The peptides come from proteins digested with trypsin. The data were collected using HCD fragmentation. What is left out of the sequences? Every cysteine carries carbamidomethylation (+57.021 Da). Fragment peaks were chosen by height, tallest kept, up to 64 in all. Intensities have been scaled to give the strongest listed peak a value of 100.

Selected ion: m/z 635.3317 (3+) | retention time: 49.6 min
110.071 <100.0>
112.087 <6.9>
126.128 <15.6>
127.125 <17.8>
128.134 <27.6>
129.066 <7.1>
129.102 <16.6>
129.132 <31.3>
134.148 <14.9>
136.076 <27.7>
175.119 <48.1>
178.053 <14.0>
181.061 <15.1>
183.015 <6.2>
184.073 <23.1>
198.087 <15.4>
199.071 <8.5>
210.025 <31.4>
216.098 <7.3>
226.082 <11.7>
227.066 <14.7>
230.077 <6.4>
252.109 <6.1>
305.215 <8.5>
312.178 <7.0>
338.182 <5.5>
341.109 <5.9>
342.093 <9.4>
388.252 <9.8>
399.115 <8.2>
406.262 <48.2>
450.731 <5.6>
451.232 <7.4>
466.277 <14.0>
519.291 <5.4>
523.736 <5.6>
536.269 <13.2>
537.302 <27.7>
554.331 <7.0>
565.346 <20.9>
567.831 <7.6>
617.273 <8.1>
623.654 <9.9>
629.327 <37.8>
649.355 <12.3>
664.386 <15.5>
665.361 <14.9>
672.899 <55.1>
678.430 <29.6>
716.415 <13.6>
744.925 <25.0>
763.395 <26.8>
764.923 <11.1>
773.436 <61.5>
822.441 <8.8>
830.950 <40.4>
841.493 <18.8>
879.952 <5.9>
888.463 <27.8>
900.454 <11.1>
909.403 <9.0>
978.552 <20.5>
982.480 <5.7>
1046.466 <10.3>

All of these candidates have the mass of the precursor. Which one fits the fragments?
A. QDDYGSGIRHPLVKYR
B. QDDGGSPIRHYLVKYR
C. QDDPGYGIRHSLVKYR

Candidate B.

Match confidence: 99%
Assigned peaks: 110.071 immonium H; 773.436 y13^2+; 672.899 y10^2+; 175.119 y1; 830.950 y14^2+; 629.327 p-18^3+; 678.430 y5; 888.463 y15^2+; 136.076 immonium Y; 744.925 y12^2+; 565.346 y4; 978.552 y7; 841.493 y6; 664.386 y10-17^2+; 227.066 b2-17; 466.277 y3; 716.415 y11^2+; 226.082 b2-18; 764.923 y13-17^2+; 1046.466 b10-17; 342.093 b3-17; 909.403 b9-17; 822.441 y14-17^2+; 399.115 b4-17; 567.831 y8^2+; 216.098 a2; 112.087 immonium R-17; 230.077 internal-DGG; 341.109 b3-18; 879.952 y15-17^2+; 523.736 b10-17^2+; 338.182 y2